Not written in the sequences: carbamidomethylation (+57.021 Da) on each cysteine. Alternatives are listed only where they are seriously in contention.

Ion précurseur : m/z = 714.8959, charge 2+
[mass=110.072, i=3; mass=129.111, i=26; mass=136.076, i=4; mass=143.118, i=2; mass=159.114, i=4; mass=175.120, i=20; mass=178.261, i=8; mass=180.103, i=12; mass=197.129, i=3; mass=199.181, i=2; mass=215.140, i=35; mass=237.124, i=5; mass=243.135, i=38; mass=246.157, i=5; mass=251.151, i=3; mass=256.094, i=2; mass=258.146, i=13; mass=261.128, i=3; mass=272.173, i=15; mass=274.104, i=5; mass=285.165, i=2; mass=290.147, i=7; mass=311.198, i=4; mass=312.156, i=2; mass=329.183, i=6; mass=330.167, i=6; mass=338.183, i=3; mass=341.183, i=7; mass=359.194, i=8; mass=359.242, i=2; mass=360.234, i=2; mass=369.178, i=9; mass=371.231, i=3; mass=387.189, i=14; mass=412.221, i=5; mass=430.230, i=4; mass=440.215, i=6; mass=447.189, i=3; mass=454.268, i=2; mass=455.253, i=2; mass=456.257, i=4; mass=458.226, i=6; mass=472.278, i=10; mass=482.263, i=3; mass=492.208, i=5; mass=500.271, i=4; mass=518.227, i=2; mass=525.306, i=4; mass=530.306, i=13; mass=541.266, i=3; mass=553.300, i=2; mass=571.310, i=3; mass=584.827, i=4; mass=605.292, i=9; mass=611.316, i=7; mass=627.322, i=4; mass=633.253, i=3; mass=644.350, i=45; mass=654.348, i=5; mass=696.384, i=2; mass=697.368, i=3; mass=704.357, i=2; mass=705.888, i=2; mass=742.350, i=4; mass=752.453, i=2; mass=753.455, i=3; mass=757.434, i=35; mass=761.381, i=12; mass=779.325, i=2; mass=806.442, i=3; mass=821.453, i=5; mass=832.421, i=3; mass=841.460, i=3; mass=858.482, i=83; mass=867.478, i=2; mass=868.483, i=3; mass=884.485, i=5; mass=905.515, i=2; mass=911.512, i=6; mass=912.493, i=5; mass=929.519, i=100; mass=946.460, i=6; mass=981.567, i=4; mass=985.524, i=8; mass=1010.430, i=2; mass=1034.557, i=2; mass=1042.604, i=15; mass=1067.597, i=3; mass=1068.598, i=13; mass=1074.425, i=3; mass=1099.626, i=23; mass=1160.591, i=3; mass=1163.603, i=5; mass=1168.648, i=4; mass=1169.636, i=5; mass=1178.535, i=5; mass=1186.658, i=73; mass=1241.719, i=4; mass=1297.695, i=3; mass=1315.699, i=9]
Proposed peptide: IESGLATINGNLAR
Probability correct: 99%
Theoretical neutral mass: 1427.7732 Da
Explained intensity: 68%
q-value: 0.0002
From protein: 3-hydroxybutyryl-CoA dehydrogenase protein (hbdA, Q2K3P4)
Position in protein: 41-54
Observed mass: 1427.777 Da
Order not shown by the fragments: G10-N11
Annotated peaks: 929.519 y9; 858.482 y8; 1186.658 y12; 644.350 y6; 243.135 b2; 215.140 a2; 757.434 y7; 1099.626 y11; 175.120 y1; 1042.604 y10; 387.189 b4; 258.146 internal-SGL; 530.306 y5; 472.278 a5; 369.178 b4-H2O; 1315.699 y13; 359.194 a4; 911.512 y9-H2O; 329.183 internal-TIN; 330.167 b3; 246.157 y2; 654.348 b7-H2O; 912.493 y9-NH3; 1169.636 y12-NH3; 274.104 internal-ESG; 500.271 b5; 584.827 y12-H2O++; 1168.648 y12-H2O; 627.322 y6-NH3; 456.257 y4-NH3; 841.460 y8-NH3; 1297.695 y13-H2O; 571.310 b6; 482.263 b5-H2O; 256.094 internal-ESG-H2O; 553.300 b6-H2O; 705.888 prec-H2O++; 359.242 y3; 312.156 b3-H2O

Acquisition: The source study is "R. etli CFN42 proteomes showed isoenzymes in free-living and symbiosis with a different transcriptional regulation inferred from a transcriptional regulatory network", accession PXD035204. Sample species: Rhizobium etli CFN 42. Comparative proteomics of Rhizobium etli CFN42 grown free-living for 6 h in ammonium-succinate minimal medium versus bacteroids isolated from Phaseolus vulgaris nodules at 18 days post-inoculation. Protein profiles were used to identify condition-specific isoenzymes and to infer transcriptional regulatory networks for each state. Conditions of this sample: strain: CFN42; material: bacteroids from root nodules; setting: symbiosis with Phaseolus vulgaris; time: 18 days post-inoculation. Digested with trypsin. Fragmentation by HCD; spectra measured on LTQ.